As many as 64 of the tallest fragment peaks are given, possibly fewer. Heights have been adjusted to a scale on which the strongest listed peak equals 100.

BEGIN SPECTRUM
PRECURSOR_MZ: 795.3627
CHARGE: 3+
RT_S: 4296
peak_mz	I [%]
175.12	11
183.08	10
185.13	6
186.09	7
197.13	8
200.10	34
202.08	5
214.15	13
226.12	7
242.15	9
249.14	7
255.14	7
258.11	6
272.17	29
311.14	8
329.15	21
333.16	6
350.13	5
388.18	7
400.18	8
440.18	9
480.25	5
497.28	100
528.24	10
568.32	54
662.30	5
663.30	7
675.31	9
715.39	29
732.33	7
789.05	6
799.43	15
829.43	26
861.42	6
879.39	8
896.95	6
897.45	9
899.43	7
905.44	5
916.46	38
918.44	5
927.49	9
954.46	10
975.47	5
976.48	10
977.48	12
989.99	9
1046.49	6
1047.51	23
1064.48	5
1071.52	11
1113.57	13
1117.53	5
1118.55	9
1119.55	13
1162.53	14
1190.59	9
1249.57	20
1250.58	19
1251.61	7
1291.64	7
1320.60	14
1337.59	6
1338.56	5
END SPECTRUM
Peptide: AQEAGAFGFGQASDMSNFAPQPR
Reliability: almost certain, 99%
Other contenders: nothing close
Formula: C103H150N30O34S; Monoisotopic mass: 2383.0651 Da; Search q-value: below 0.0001; Organism: Paracoccus denitrificans; Precursor neutral mass: 2383.066 Da
Peak labels: y1 = 175.12; y2 = 272.17; y4 = 497.28; y4²⁺ = 249.14; y5 = 568.32; y6 = 715.39; y7 = 829.43; y8 = 916.46; y9 = 1047.51; y10 = 1162.53; y11 = 1249.57; y12 = 1320.60; b2 = 200.10; b3 = 329.15; b4 = 400.18; b6 = 528.24; b7 = 675.31; b8 = 732.33; b9 = 879.39; b11 = 1064.48; y2-NH3 = 255.14; y4-NH3 = 480.25; y8-NH3 = 899.43; b2-NH3 = 183.08; b3-H2O = 311.14; b5-NH3 = 440.18; internal GQ = 186.09; internal SN = 202.08; internal PQ = 226.12; internal QE = 258.11; internal FGQ = 333.16

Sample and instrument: This sample is of Paracoccus denitrificans SD1 origin. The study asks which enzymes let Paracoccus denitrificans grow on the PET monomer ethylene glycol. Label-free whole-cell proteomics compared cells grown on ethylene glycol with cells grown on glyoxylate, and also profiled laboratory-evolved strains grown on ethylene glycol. Sample details: material: cells. Proteins were digested with trypsin. These are HCD spectra acquired on Orbitrap Exploris 480.